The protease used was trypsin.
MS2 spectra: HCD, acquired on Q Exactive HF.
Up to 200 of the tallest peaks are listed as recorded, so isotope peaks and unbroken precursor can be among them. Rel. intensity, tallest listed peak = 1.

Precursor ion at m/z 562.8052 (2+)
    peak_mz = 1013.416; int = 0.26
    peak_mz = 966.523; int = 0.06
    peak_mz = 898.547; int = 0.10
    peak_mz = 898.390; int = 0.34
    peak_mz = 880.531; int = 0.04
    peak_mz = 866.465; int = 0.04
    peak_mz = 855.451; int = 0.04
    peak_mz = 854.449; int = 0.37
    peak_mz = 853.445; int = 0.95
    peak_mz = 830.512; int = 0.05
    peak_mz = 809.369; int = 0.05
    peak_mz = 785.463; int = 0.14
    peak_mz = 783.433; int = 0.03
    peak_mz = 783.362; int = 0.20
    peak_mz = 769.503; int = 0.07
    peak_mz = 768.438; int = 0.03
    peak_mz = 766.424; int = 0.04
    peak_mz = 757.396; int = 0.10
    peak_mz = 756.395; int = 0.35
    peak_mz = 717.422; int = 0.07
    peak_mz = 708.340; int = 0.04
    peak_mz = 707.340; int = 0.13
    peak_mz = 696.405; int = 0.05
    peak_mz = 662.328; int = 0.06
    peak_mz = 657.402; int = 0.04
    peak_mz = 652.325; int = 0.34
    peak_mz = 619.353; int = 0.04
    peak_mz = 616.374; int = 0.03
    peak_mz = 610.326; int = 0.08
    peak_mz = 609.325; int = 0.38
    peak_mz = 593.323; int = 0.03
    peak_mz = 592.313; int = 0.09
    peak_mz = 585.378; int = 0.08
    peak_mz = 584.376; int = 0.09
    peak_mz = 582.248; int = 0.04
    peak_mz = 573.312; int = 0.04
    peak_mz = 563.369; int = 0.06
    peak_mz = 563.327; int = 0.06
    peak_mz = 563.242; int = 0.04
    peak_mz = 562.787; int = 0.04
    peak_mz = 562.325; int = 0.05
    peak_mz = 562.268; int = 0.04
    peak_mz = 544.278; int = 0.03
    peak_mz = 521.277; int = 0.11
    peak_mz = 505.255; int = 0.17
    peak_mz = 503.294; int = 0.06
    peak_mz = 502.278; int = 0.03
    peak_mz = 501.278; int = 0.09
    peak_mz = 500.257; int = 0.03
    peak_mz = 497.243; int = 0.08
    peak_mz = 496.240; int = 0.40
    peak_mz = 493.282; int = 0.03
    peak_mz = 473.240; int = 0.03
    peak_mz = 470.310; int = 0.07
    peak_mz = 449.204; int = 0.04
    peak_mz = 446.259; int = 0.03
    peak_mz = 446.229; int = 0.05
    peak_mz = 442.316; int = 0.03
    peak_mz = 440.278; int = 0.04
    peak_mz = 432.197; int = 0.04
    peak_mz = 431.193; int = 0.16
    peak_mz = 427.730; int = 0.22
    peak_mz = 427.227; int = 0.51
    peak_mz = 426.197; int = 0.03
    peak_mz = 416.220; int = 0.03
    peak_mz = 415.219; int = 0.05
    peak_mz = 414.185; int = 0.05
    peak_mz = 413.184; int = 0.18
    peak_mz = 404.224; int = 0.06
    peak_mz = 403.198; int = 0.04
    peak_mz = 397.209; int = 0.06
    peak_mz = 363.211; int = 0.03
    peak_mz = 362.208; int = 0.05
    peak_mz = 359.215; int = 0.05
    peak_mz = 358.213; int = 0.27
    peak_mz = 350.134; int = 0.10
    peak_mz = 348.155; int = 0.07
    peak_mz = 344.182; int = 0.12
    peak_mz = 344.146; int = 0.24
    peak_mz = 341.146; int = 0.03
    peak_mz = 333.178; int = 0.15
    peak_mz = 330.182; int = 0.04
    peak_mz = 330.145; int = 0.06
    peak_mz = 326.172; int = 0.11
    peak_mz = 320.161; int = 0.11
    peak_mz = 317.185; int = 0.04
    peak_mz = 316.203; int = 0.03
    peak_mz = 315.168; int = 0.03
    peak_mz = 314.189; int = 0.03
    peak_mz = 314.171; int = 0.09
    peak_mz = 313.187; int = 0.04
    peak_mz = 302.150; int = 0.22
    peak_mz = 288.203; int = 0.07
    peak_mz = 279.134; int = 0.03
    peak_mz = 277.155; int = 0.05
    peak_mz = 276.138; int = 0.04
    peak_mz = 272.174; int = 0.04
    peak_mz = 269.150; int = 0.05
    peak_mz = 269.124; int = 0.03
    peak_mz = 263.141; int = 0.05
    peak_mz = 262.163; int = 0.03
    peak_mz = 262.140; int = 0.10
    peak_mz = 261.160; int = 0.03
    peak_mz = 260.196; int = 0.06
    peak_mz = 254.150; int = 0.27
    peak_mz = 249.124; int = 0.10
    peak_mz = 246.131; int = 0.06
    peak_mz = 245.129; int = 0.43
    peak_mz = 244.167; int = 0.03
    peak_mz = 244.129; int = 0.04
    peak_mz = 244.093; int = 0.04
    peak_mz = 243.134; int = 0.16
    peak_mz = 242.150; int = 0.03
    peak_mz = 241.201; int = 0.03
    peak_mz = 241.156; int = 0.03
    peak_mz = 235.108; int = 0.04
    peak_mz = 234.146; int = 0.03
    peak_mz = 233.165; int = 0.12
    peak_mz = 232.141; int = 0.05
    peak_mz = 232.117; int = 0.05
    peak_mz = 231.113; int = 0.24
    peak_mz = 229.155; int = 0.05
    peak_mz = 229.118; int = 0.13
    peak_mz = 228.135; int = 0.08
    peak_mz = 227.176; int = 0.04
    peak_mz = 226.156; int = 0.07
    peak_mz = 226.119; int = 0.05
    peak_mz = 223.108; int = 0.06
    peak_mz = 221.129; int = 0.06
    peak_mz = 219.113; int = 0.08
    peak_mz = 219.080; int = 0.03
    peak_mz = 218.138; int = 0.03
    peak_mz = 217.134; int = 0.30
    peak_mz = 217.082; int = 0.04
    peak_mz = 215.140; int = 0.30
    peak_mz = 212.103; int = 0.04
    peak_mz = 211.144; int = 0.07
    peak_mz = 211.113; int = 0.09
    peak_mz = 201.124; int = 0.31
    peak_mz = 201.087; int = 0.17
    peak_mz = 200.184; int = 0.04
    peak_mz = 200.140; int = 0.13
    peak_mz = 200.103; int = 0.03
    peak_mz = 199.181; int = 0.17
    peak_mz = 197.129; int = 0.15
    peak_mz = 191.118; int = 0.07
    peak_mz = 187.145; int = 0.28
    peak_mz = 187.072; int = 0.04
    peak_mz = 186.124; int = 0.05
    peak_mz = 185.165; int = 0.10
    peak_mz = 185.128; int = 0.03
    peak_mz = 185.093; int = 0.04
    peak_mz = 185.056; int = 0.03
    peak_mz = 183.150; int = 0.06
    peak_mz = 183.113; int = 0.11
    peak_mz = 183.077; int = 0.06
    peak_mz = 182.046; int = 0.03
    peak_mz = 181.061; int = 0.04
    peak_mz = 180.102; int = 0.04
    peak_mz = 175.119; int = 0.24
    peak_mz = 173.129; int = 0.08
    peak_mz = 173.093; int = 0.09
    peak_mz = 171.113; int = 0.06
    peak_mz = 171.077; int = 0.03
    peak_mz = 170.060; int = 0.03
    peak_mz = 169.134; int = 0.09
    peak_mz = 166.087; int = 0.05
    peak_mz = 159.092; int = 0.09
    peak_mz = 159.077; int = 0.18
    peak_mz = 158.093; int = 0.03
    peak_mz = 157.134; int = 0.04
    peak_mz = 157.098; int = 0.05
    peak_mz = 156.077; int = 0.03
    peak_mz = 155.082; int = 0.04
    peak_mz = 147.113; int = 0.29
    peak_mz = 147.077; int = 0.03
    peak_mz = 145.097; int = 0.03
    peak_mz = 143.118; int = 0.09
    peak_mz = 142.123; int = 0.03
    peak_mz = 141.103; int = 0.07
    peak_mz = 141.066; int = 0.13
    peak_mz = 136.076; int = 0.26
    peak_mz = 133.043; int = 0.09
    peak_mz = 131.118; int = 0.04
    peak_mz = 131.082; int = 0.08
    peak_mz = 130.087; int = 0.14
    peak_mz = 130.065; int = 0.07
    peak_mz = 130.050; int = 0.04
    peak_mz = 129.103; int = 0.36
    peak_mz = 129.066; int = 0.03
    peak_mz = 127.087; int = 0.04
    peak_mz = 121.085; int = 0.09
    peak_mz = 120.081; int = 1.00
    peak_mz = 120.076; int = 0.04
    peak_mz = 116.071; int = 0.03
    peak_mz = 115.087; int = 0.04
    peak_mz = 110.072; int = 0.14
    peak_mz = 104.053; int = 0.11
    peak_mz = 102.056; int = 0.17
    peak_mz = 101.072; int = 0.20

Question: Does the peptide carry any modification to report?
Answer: No modification to report.

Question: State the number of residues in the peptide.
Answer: The peptide has 10 residues.

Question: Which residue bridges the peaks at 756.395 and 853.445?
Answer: Gap: 97.050 | Match: proline (P) | Residue mass: 97.053

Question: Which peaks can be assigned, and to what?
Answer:
| m/z | ion |
|---|---|
| 147.113 | y1 +K |
| 262.140 | y2 +D |
| 333.178 | y3 +A |
| 496.240 | y4 +Y |
| 609.325 | y5 +I |
| 756.395 | y6 +F |
| 853.445 | y7 +P |
| 427.227 | y7 2+ |
| 966.523 | y8 +L |
| 159.077 | b2 +GT |
| 129.103 | y1-H2O |
| 130.087 | y1-NH3 |
| 244.129 | y2-H2O |
| 315.168 | y3-H2O |
| 141.066 | b2-H2O |
| 254.150 | b3-H2O |
| 131.082 | a2 |
| 244.167 | a3 |
| 350.134 | YAD internal |
| 358.213 | LPF internal |
| 521.277 | PFIY internal |
| 592.313 | PFIYA internal |
| 707.340 | PFIYAD internal |
| 120.081 | immonium F |
| 136.076 | immonium Y |
| 121.085 | immonium F isotope |
| 359.215 | LPF internal isotope |
| 427.730 | y7 2+ isotope |
| 497.243 | y4 isotope |
| 610.326 | y5 isotope |
| 708.340 | PFIYAD internal isotope |
| 757.396 | y6 isotope |
| 854.449 | y7 isotope |
| 855.451 | y7 2nd isotope |

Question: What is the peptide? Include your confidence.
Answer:
1. GTLPFIYADK [99%]

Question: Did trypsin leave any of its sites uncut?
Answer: None present.

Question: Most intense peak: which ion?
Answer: The signal at m/z 120.081 is annotated immonium F: the immonium ion of phenylalanine.